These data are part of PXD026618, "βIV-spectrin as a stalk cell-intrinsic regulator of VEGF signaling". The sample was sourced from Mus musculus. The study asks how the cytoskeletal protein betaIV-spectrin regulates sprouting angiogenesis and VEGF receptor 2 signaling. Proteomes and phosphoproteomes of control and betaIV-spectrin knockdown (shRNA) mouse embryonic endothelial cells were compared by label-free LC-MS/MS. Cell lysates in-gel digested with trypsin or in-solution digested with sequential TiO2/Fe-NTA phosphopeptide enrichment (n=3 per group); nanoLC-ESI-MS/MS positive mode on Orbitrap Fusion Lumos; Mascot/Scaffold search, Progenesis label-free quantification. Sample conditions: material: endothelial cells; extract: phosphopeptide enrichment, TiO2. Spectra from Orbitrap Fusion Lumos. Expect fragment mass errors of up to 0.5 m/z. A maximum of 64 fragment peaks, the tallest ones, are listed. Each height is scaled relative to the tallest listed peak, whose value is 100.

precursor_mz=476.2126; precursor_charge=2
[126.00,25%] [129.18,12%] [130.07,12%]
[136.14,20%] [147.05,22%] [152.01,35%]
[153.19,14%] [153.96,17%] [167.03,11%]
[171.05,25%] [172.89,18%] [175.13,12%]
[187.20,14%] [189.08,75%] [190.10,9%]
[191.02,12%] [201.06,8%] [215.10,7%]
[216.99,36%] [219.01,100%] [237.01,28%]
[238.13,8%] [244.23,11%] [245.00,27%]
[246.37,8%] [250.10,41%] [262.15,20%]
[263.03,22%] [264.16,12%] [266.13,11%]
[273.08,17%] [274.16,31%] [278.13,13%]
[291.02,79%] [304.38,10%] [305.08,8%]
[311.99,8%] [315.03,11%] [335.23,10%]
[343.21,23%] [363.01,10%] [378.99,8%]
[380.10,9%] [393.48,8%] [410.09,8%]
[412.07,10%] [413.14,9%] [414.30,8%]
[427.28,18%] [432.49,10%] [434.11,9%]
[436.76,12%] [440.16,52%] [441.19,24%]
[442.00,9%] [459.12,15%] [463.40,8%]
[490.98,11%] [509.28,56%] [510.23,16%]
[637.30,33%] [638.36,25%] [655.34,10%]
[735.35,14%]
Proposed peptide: SEGAPS[Phospho]PVK
Chance of being right: 99%
Other possibilities: n/a
Precursor mass error: -0.4 ppm; Cleavages seen: 4 of 8; Protein match: Protein ELYS (Ahctf1, Q8CJF7); Precursor neutral mass: 950.411 Da; Order taken from the database: S1-E2, A4-S6, P7-V8
Fragment assignments:
130.07  y1-NH3
147.05  y1
189.08  a2
216.99  b2
274.16  b3
343.21  y3
427.28  parent-H3PO4^2
509.28  y5-H3PO4
637.30  y7-H3PO4
735.35  y7